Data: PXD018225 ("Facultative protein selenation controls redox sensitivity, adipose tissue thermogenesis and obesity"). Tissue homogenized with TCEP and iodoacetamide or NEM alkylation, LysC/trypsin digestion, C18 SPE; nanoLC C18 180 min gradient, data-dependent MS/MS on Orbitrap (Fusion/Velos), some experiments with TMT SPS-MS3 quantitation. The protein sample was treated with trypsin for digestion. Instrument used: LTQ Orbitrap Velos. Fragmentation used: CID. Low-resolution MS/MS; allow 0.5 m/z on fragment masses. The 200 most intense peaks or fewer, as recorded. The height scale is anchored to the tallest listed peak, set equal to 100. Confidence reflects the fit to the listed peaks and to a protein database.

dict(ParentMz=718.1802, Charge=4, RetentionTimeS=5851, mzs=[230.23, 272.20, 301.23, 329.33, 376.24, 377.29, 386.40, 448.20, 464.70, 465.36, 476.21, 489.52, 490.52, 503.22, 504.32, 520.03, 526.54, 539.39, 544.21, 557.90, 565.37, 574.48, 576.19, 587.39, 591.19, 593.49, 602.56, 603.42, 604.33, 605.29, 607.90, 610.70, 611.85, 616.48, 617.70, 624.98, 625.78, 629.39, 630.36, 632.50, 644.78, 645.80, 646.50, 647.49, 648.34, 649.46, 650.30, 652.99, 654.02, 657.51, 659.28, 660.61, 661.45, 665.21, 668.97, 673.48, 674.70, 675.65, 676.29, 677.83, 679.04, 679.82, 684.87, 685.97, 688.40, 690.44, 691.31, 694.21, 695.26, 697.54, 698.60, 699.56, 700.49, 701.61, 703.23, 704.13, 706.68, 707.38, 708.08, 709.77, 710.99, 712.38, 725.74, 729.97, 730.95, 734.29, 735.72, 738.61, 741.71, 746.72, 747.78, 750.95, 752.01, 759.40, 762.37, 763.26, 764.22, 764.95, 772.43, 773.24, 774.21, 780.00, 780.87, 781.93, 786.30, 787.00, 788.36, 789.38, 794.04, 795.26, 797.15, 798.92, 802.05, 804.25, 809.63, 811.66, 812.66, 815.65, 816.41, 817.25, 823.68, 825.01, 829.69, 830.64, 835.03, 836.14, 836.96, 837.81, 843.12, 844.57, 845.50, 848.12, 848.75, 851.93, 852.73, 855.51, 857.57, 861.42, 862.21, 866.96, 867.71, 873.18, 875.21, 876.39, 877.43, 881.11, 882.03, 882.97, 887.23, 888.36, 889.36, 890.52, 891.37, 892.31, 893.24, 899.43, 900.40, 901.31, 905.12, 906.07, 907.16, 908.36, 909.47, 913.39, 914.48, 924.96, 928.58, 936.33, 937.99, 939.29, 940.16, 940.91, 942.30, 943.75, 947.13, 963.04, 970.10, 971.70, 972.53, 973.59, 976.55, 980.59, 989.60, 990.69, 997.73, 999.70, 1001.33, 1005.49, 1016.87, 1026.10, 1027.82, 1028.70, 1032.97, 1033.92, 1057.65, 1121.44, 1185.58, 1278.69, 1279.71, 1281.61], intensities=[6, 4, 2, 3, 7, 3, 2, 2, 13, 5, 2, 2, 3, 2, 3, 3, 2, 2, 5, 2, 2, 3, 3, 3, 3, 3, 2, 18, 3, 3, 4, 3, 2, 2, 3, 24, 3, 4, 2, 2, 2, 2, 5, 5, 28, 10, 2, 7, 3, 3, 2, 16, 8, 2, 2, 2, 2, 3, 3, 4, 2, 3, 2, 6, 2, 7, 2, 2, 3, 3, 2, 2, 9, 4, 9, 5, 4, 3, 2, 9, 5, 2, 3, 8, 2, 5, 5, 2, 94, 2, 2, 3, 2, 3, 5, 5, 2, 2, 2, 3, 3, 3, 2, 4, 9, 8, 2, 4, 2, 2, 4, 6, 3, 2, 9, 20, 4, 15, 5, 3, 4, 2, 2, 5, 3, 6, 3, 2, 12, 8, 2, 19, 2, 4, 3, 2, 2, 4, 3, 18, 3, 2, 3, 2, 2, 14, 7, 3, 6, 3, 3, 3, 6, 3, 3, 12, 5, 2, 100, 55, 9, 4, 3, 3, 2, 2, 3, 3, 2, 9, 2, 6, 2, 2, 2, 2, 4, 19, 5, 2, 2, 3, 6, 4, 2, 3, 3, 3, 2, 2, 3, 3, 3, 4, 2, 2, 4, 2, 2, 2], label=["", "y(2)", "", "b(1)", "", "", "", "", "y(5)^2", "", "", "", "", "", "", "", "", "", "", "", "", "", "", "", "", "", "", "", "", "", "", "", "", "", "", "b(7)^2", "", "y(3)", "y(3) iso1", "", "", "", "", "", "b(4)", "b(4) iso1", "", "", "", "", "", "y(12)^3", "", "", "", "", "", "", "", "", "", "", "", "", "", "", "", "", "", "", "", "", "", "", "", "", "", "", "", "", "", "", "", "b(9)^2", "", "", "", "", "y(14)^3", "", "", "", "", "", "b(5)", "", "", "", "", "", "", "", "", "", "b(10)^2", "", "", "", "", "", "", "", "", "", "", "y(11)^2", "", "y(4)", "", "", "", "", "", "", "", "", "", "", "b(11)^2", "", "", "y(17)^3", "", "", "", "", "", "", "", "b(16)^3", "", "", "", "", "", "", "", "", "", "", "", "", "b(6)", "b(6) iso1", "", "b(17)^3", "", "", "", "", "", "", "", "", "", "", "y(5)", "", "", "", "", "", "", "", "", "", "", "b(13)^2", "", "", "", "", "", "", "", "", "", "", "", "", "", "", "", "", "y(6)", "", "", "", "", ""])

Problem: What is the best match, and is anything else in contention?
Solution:
1) [+229.1629]-VFGDNEK[+229.1629]PLLIQELWK[+229.1629]PR: 99%